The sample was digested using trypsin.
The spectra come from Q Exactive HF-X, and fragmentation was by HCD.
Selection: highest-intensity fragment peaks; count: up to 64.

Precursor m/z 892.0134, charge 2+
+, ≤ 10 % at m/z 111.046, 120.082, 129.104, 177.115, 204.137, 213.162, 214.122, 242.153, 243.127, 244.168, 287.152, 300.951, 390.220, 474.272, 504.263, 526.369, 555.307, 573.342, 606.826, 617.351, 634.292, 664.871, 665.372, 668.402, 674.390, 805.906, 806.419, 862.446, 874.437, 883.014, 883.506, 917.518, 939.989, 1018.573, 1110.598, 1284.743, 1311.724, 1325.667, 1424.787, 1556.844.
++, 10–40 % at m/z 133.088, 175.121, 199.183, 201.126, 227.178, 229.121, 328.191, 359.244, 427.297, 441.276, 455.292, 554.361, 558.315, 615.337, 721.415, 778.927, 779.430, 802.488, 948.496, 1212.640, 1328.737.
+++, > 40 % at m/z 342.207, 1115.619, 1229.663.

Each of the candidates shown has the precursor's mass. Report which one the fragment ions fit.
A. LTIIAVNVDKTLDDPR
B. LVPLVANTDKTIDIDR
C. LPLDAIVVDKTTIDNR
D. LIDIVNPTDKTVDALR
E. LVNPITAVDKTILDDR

D, sequence LIDIVNPTDKTVDALR. How many b and y ions does each candidate match? 1 for A, 2 for B, 1 for C, 22 for D and 2 for E.

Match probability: 99%
Ion assignments: 175.12 is y(1) | 359.24 is y(3) | 474.27 is y(4) | 573.34 is y(5) | 674.39 is y(6) | 802.49 is y(7) | 917.52 is y(8) | 1018.57 is y(9) | 1115.62 is y(10) | 558.32 is y(10)++ | 1229.66 is y(11) | 615.34 is y(11)++ | 1328.74 is y(12) | 664.87 is y(12)++ | 721.42 is y(13)++ | 1556.84 is y(14) | 778.93 is y(14)++ | 227.18 is b(2) | 342.21 is b(3) | 455.29 is b(4) | 554.36 is b(5) | 668.40 is b(6) | 1424.79 is b(13) | 1212.64 is y(11)-NH3 | 606.83 is y(11)-NH3++ | 199.18 is a(2) | 427.30 is a(4) | 526.37 is a(5) | 883.01 is precursor-H2O++ | 883.51 is precursor-NH3++ | 201.13 is int(TV) | 213.16 is int(IV) | 214.12 is int(VN) | 229.12 is int(ID) | 328.19 is int(DIV) | 441.28 is int(IDIV) | 665.37 is y(12)++ iso1 | 779.43 is y(14)++ iso1